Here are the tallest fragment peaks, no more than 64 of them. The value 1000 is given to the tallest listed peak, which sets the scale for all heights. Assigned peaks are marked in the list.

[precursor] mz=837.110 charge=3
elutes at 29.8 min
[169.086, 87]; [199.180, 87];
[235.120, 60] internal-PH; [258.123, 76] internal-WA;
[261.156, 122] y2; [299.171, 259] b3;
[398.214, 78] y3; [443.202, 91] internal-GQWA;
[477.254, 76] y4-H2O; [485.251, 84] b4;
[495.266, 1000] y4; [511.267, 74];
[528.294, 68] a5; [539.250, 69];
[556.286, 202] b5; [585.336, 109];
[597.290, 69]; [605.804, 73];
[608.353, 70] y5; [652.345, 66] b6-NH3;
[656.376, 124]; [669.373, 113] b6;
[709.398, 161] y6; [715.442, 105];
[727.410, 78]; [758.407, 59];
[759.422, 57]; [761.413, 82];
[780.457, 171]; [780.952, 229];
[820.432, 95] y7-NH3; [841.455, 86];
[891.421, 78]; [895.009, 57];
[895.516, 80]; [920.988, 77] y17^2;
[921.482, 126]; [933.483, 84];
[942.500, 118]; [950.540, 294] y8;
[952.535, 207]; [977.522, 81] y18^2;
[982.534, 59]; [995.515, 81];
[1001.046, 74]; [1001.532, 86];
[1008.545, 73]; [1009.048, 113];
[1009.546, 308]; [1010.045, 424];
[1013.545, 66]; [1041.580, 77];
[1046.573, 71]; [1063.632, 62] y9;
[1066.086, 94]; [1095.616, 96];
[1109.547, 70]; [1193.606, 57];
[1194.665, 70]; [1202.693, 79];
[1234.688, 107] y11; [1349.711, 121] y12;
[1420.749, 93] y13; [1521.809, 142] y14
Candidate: LGQWAIGYVTADGNILQTIPHNK
Confidence: 99%
Close rivals: none
Mods: none | Formula: C114H177N31O33 | Calculated mass: 2508.3125 Da | Intensity explained: 46% | From protein: E3 ubiquitin-protein ligase CBL (CBL, P22681) | Precursor neutral mass: 2508.308 Da | Order not fixed by the main ion series: L1-Q3, G7-V9, G13-N14, L16-Q17, N22-K23

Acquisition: Source species: Homo sapiens. Conditions of this sample: run type: fraction series; strain: HEK293; material: cells; fraction: 15. Digest: trypsin. Fragmentation = HCD.